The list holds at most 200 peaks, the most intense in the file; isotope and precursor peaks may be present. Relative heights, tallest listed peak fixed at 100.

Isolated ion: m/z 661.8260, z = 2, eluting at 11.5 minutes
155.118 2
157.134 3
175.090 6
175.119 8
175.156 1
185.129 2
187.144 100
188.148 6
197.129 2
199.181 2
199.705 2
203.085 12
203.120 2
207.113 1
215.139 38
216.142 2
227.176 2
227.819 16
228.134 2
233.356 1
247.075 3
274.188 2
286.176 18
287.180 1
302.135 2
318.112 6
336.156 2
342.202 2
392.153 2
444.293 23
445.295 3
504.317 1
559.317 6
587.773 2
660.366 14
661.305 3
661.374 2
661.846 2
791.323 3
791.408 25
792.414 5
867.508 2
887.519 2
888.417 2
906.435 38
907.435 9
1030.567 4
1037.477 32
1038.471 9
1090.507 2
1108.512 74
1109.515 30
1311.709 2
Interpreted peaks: 187.144 = a2, 1108.512 = y10, 215.139 = b2, 906.435 = y8, 1037.477 = y9, 1109.515 = y10 iso1, 791.408 = y7, 444.293 = y4, 286.176 = b3, 203.085 = AM internal, 1038.471 = y9 iso1, 907.435 = y8 iso1, 175.119 = y1, 559.317 = y5, 188.148 = a2 iso1, 175.090 = AM-CO internal, 318.112 = AMD internal, 792.414 = y7 iso1, 247.075 = MD internal, 445.295 = y4 iso1, 157.134 = IA-CO internal, 1090.507 = y10-H2O, 197.129 = b2-H2O, 216.142 = b2 iso1, 274.188 = y2, 185.129 = IA internal, 888.417 = y8-H2O, 287.180 = b3 iso1
Proposed peptides:
* TIAMDMTDGLVR, 99%
PTMs: none
Molecular formula: C54H95N15O19S2
Calculated mass: 1321.6370 Da
Share of listed intensity explained: 86%
Bonds covered: 8 of 11
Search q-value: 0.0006
Organism: Campylobacter jejuni
Precursor neutral mass: 1321.637 Da
Order not shown by the fragments: T1-I2, M6-T7, G9-L10

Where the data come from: Digestion: trypsin. Spectrometer: Orbitrap Exploris 240.